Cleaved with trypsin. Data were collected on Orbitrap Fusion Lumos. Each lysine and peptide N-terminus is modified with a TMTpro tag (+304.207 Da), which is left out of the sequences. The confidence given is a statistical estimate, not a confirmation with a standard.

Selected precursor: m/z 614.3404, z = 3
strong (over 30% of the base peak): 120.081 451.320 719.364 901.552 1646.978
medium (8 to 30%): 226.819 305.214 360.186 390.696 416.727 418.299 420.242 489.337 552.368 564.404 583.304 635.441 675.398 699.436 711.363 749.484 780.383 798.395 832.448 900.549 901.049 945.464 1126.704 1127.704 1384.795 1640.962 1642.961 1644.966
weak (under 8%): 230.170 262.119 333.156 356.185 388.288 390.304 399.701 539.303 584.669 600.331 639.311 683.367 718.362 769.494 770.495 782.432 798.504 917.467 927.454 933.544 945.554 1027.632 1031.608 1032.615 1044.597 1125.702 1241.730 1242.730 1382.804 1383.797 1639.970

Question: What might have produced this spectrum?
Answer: DYQSFFNALK (confidence 99%)

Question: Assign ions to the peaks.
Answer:
120.081	immonium F
305.214	cleaved tag
333.156	internal-FNA
420.242	b1+
451.320	y1+
564.404	y2+
583.304	b2+
635.441	y3+
683.367	a3+
711.363	b3+
749.484	y4+
780.383	b4-H2O+
798.395	b4+
917.467	a5+
927.454	b5-H2O+
945.464	b5+
Likely also present: ADGNGLLVVFTK/3 at m/z 614.70, with y2+ 552.368, y3+ 699.436, b5+ 719.364, y4+ 798.504, b6+ 832.448, b8+ 1044.597